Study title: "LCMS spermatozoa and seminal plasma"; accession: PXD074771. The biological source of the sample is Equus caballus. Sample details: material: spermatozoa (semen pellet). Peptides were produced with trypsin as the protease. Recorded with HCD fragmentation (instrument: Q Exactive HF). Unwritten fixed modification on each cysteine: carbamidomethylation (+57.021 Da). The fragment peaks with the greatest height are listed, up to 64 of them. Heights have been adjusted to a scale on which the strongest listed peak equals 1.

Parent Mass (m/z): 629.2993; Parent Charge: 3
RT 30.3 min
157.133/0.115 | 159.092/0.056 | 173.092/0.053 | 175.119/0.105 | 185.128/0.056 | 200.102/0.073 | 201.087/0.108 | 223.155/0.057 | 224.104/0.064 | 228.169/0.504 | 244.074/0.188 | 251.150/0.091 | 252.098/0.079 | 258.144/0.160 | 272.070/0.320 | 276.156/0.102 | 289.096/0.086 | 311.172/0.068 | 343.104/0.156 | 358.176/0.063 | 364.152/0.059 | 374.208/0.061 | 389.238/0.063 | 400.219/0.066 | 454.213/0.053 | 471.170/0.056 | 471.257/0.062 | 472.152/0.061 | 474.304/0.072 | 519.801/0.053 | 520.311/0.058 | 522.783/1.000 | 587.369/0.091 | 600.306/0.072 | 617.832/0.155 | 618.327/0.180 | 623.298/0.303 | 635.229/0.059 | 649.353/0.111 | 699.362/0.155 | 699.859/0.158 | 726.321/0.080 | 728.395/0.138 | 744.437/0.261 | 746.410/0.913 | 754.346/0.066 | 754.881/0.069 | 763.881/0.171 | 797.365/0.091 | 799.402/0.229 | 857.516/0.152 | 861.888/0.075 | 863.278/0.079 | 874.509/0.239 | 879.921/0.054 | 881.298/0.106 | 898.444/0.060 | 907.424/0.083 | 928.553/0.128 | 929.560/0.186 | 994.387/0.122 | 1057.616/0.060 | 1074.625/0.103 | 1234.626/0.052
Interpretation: QCAEYCSIKPPYLEK
Conf.: high
Formula: C83H128N20O26S2; Error: +0.6 ppm; Measured neutral mass: 1884.876 Da
Labelled peaks: {"int(AE-28)": 173.092, "int(AE)": 201.087, "y2-18": 258.144, "b2-17": 272.070, "y2": 276.156, "b2": 289.096, "b3-17": 343.104, "int(PPY)": 358.176, "int(AEY)": 364.152, "int(PYL)": 374.208, "y3": 389.238, "b4-18": 471.170, "int(PPYL)": 471.257, "b4-17": 472.152, "int(PPYLE)": 600.306, "y10^2+": 617.832, "prec-18^3+": 623.298, "y5": 649.353, "y11^2+": 699.362, "y11^2+ isotope": 699.859, "y6-18": 728.395, "y6": 746.410, "y12-18^2+": 754.881, "y12^2+": 763.881, "b13-17^2+": 797.365, "y13^2+": 799.402, "b14-17^2+": 861.888, "y7": 874.509, "b7-18": 881.298, "b8-18": 994.387, "y9": 1074.625}